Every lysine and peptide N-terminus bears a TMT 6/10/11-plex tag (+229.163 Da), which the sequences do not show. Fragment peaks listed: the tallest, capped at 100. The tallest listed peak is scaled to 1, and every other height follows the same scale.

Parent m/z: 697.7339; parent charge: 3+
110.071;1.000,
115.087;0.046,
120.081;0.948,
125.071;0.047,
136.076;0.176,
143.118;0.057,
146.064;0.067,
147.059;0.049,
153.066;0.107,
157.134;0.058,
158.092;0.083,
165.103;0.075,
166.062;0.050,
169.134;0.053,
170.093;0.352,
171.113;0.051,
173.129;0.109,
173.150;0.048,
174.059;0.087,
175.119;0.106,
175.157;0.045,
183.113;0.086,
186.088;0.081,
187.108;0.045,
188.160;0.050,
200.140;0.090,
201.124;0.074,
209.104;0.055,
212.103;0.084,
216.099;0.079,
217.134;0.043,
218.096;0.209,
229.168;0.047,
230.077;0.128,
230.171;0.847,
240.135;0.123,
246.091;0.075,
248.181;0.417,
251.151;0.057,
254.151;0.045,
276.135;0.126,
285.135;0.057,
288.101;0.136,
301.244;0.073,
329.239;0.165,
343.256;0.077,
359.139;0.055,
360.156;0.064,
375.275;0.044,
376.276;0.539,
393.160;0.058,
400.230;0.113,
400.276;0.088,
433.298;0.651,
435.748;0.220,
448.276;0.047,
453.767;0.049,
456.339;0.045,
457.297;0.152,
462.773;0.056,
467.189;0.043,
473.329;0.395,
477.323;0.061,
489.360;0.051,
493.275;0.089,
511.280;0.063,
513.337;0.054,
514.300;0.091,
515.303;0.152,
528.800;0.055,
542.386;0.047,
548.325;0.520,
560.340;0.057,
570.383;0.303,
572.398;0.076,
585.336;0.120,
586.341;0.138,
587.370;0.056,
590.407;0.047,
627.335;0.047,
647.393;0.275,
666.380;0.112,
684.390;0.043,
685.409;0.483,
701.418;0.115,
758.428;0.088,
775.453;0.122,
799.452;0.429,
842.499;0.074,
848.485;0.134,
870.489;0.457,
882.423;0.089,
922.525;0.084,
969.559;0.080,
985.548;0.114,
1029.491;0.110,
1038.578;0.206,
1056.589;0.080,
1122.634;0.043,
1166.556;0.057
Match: VAGLDNAVSLFQVDGK, probability 0.99
Modifications: only the fixed ones; Chemical formula: C88[13C]8H157N21[15N]2O28; Mass error: +1.0 ppm; Share of listed intensity explained: 46%; Bond coverage: 15 of 15; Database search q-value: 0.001; Organism: Homo sapiens; Neutral mass: 2090.180 Da; Specificity: one end was not made by the enzyme
Peak annotations: 120.081 = Imm-F, 230.171 = tag ion, 301.244 = a_1, 329.239 = b_1, 376.276 = y_1, 400.276 = b_2, 433.298 = y_2, 457.297 = b_3, 542.386 = a_4, 548.325 = y_3, 570.383 = b_4, 647.393 = y_4, 685.409 = b_5, 758.428 = y_5-NH3, 775.453 = y_5, 799.452 = b_6, 842.499 = a_7, 870.489 = b_7, 922.525 = y_6, 969.559 = b_8, 1038.578 = b_9-H2O, 1056.589 = b_9, 1122.634 = y_8

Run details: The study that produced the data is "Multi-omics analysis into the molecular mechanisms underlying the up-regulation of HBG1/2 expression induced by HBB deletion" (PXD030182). The sample is from Homo sapiens. Sample details: strain: HUDEP2; material: cells; mixed conditions: wild type and HBB knockout. Proteolysis was carried out with trypsin. The instrument in this experiment was LTQ Orbitrap; ions were fragmented by HCD.